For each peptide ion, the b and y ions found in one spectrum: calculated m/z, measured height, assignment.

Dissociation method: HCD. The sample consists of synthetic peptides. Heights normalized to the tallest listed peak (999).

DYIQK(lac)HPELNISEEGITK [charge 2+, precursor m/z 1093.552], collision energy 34
[147.113]=223 [y1+]
[248.160]=671 [y2+]
[279.098]=785 [b2+]
[361.245]=111 [y3+]
[392.182]=450 [b3+]
[418.266]=378 [y4+]
[520.240]=269 [b4+]
[547.309]=260 [y5+]
[655.822]=86 [b10++]
[720.356]=478 [b5+]
[763.383]=368 [y7+]
[857.415]=515 [b6+]
[876.467]=121 [y8+]
[990.510]=298 [y9+]
[1083.510]=201 [b8+]
[1103.594]=165 [y10+]
[1196.595]=167 [b9+]
[1232.637]=129 [y11+]
[1310.638]=127 [b10+]
[1329.690]=999 [y12+]
[1423.722]=239 [b11+]
[1466.749]=291 [y13+]
[1666.865]=134 [y14+]

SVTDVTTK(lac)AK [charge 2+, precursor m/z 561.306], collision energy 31
[147.113]=999 [y1+]
[187.108]=585 [b2+]
[218.150]=68 [y2+]
[288.155]=73 [b3+]
[310.684]=8 [y5++]
[360.219]=14 [y6++]
[403.182]=147 [b4+]
[418.266]=144 [y3+]
[502.251]=55 [b5+]
[519.314]=124 [y4+]
[620.361]=383 [y5+]
[719.430]=217 [y6+]
[834.457]=192 [y7+]
[904.462]=7 [b8+]
[935.504]=521 [y8+]

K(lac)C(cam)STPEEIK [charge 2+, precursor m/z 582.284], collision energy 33
[147.113]=308 [y1+]
[260.197]=245 [y2+]
[389.239]=91 [y3+]
[518.282]=21 [y4+]
[549.234]=22 [b4+]
[615.335]=683 [y5+]
[716.383]=199 [y6+]
[803.415]=999 [y7+]

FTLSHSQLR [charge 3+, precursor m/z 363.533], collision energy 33
[175.119]=999 [y1+]
[249.123]=17 [b2+]
[252.150]=117 [y4++]
[288.203]=73 [y2+]
[320.680]=201 [y5++]
[364.196]=108 [y6++]
[416.262]=66 [y3+]
[420.738]=26 [y7++]
[503.294]=494 [y4+]
[640.353]=126 [y5+]
[727.385]=348 [y6+]

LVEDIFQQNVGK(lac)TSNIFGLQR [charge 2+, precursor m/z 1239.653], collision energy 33
[175.119]=305 [y1+]
[213.160]=298 [b2+]
[303.178]=126 [y2+]
[342.202]=108 [b3+]
[416.262]=67 [y3+]
[457.229]=393 [b4+]
[473.283]=402 [y4+]
[570.313]=188 [b5+]
[620.352]=411 [y5+]
[733.436]=101 [y6+]
[847.478]=89 [y7+]
[934.510]=272 [y8+]
[1035.558]=522 [y9+]
[1235.674]=209 [y10+]
[1292.696]=999 [y11+]
[1391.764]=278 [y12+]
[1505.807]=378 [y13+]
[1633.866]=272 [y14+]
[1761.924]=138 [y15+]
[1908.993]=98 [y16+]